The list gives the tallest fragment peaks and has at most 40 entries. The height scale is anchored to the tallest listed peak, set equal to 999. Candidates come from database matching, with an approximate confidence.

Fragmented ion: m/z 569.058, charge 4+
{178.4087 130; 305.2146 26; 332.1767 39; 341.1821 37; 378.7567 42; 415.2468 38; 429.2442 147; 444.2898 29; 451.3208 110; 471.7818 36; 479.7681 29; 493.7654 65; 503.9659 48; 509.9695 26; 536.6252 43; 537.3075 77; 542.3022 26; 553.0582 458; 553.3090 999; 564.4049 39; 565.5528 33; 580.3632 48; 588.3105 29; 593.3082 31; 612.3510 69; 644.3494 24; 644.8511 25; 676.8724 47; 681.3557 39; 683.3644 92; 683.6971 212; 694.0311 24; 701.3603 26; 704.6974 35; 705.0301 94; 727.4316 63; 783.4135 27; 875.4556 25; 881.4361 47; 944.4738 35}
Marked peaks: 451.32: y1, 564.40: y2, 471.78: y5^2, 644.35: y8^2, 429.24: b5^2, 493.77: b6^2, 612.35: y8-CH4SO^2, 553.06: p-CH4SO^4, 305.21: tag ion, 553.31: p-CH4SO^4 isotope, 644.85: y8^2 isotope
Peptide: (+304.21)-RPSPDEPM(+15.99)TNLELK(+304.21) and a sodium ion in place of a proton (+21.982 Da), position not fixed by the fragments (about even, 40%)
Neutral mass: 2272.203 Da

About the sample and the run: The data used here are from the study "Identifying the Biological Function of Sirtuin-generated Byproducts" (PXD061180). The origin of the sample is Homo sapiens. Cleaved with trypsin. Instrument: Orbitrap Fusion Lumos, HCD.